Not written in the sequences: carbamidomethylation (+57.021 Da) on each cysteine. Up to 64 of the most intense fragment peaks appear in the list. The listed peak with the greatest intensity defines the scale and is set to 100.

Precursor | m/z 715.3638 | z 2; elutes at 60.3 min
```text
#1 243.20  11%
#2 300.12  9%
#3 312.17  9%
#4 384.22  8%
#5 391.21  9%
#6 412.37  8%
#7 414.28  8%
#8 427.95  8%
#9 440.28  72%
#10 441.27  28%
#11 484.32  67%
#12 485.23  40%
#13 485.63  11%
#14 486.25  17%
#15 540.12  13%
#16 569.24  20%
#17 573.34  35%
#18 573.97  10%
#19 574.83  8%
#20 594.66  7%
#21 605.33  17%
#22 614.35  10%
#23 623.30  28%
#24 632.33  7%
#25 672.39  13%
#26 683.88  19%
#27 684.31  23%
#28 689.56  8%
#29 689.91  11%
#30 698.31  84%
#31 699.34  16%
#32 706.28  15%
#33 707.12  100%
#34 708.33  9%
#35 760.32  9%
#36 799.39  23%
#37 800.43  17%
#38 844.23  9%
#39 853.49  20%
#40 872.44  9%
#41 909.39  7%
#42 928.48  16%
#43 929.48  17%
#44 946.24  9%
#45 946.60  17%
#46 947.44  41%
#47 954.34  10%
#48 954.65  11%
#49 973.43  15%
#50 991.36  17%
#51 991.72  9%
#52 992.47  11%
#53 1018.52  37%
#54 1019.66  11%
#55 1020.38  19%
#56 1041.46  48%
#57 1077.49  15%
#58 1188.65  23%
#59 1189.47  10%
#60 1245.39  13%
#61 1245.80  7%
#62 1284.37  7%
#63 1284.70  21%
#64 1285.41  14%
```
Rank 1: LEGLAM(+15.99)TEEPPVK
Reliability: 0.99
Formula: C62H104N14O22S | Theoretical neutral mass: 1428.7170 Da | Precursor error: -2.8 ppm | Intensity explained: 32% | Bonds covered: 7 of 12 | Protein's organism: Prymnesium parvum | Order taken from the database: L1-E2, L4-A5, P10-K13
What each peak is: 440.28: y_4 | 569.24: y_5 | 698.31: y_6 | 799.39: y_7 | 946.60: y_8 | 594.66: y_11²⁺ | 243.20: b_2 | 300.12: b_3 | 484.32: b_5 | 928.48: y_8-H2O | 929.48: y_8-NH3 | 706.28: p-H2O²⁺ | 441.27: y_4 iso1 | 699.34: y_6 iso1

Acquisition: The sample is from Prymnesium parvum. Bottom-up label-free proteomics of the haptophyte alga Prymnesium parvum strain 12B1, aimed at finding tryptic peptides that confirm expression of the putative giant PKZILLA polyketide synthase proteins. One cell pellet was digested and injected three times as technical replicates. Experimental condition: strain: 12B1; material: lyophilized cell pellet; extract: tryptic peptides (urea/SDS lysate). Digestion protease: trypsin. Instrument: Orbitrap Fusion, CID. Fragment m/z values are accurate only to about 0.5.